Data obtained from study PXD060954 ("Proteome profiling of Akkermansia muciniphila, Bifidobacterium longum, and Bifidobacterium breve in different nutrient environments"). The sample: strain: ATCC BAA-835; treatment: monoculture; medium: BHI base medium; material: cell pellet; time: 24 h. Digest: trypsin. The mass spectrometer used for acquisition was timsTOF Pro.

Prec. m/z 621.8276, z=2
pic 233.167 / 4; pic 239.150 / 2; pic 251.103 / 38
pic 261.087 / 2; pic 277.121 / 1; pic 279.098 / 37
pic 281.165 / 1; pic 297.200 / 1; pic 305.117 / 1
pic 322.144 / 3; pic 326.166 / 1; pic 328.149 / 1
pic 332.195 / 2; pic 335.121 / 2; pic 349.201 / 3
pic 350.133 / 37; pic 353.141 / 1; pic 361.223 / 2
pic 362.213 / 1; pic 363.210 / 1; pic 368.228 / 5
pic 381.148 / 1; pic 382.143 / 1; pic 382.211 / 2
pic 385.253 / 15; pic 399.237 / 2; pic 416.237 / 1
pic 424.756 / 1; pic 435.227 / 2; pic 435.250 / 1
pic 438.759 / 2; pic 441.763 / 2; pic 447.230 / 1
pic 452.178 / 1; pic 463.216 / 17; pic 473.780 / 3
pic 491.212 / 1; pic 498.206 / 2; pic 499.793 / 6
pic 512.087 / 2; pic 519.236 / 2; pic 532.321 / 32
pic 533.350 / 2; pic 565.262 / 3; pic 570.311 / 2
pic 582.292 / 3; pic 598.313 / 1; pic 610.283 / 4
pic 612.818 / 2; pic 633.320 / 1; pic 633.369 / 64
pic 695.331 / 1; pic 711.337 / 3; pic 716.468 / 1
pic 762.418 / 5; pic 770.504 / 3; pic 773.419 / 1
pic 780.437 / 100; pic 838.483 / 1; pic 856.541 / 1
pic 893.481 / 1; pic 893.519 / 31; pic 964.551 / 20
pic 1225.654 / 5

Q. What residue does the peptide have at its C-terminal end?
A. Arginine (R)

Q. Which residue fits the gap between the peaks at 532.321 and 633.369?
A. Observed difference: 101.048. Matching residue: threonine (T). Residue mass: 101.048.

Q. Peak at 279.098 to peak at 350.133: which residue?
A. The residue mass of alanine (A) is 71.037, which matches the gap of 71.035.

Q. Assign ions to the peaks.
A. 385.253 is y3, 532.321 is y4, 633.369 is y5, 780.437 is y6, 893.519 is y7, 964.551 is y8, 279.098 is b2, 350.133 is b3, 463.216 is b4, 610.283 is b5, 711.337 is b6, 368.228 is y3-NH3, 762.418 is y6-H2O, 382.211 is y6-NH3++, 473.780 is y8-H2O++, 261.087 is b2-H2O, 251.103 is a2, 582.292 is a5, 612.818 is precursor-H2O++, 332.195 is int(ALF)

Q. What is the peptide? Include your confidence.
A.
1. DYALFTFPIR (firm)

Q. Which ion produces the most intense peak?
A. m/z 780.437 corresponds to y6, i.e. the last 6 residues (FTFPIR), charge 1+.

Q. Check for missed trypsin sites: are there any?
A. Zero missed sites.